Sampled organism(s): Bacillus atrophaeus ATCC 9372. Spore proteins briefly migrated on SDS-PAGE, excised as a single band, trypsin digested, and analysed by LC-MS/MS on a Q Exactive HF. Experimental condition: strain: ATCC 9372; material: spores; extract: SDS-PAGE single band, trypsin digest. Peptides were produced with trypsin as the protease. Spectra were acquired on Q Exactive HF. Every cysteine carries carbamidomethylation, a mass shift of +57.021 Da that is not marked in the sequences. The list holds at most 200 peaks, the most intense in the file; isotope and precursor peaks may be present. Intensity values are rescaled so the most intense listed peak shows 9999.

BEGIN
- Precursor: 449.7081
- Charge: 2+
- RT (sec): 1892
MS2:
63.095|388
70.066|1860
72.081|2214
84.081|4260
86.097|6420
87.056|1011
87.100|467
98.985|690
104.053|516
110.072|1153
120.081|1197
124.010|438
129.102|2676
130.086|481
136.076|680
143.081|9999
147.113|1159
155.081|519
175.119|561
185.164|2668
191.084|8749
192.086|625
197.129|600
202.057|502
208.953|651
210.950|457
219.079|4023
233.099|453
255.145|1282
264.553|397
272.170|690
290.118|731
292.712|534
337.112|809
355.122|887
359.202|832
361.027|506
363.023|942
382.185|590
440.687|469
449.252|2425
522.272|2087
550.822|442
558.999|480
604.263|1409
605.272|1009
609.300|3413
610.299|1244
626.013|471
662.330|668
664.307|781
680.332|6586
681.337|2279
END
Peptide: SMASYSPR
Confidence in the match: near certain, 99%
Alternatives: none found
Modifications: none
Molecular formula: C37H59N11O13S
Calculated monoisotopic mass: 897.4015 Da
Mass error: +0.2 ppm
Matched intensity: 42%
Backbone bonds with an ion: 6 of 7
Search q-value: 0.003
Observed mass: 897.402 Da
Peptide ends: one end was not made by the enzyme
Order not fixed by the main ion series: S1-M2
Fragment matches:
70.066: P immonium
104.053: M immonium
136.076: Y immonium
175.119: y1
191.084: a2
192.086: a2 isotope
219.079: b2
255.145: y2-NH3
272.170: y2
290.118: b3
359.202: y3
522.272: y4
609.300: y5
610.299: y5 isotope
662.330: y6-H2O
680.332: y6
681.337: y6 isotope